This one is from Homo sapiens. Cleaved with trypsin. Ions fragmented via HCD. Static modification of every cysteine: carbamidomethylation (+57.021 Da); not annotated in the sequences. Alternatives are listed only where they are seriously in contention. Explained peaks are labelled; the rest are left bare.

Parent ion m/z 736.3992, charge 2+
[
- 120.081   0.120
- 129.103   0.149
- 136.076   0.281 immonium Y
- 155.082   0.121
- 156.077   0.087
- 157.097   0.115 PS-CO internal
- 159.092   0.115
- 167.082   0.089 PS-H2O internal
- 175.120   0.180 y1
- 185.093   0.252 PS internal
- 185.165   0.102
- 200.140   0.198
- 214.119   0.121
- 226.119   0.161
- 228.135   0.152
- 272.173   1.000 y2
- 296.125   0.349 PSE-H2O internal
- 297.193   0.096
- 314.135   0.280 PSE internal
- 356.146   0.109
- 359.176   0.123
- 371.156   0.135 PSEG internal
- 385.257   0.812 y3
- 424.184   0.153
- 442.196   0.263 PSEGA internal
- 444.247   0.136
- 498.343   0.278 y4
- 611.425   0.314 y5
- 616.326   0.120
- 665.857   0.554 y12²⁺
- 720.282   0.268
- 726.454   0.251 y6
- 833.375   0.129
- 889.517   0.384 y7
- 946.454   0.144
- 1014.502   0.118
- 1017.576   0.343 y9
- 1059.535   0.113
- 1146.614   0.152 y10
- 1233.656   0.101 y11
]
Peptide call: (ac)-VPSEGAYDIILPR
Reliability: fairly confident
Modifications: acetylation on the N-terminus | Elemental formula: C67H106N16O21 | Theoretical neutral mass: 1470.7718 Da | Matched intensity: 68% | From protein: G-protein coupled receptor family C group 5 member C (GPRC5C, Q9NQ84) | Protein positions: 381-393 | Precursor neutral mass: 1470.784 Da | Stretches of unproven order: G5-A6